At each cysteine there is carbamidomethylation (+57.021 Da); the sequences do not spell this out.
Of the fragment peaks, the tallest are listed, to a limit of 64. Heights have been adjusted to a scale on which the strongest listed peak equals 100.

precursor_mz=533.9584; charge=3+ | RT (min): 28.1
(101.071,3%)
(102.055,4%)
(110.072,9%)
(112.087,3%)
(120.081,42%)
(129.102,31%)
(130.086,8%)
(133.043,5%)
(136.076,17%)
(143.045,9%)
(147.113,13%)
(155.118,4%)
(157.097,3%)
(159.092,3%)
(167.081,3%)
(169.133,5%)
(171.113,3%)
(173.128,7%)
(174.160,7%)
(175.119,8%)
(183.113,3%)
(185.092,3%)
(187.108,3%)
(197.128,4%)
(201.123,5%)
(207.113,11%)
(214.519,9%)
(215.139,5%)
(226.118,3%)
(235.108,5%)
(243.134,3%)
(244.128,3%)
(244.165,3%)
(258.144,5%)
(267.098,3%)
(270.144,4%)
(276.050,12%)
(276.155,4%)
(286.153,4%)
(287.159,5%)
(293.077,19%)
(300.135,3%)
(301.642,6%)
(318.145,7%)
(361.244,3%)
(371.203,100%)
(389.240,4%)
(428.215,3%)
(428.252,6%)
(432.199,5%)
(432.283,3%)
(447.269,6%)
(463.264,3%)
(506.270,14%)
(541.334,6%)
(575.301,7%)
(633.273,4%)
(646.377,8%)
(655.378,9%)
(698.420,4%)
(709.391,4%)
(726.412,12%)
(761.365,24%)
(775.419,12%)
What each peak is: {"147.113": "y_1 +K", "276.155": "y_2 +E", "389.240": "y_3 +L", "575.301": "y_5 +GE", "761.365": "y_7 +GE", "428.252": "b_4", "541.334": "b_5 +I", "655.378": "b_6 +N", "726.412": "b_7 +A", "129.102": "y_1-H2O", "130.086": "y_1-NH3", "258.144": "y_2-H2O", "709.391": "b_7-NH3", "698.420": "a_7", "102.055": "immonium E"}
Candidates:
* KVEAINALGEGELEK (confidence 0.99)
Calculated monoisotopic mass: 1598.8516 Da; Error: +1.1 ppm; Explained intensity: 25%; Bond coverage: 9 of 14; Protein's organism: Xenopus laevis

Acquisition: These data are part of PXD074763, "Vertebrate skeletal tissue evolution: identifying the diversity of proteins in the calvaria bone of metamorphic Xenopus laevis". Sampled organism(s): Xenopus laevis. Experimental condition: material: calvaria bone (frontoparietal); time: stage NF60 (metamorphic tadpole). The protease used was trypsin. Mass spectrometer Q Exactive HF-X, fragmentation HCD.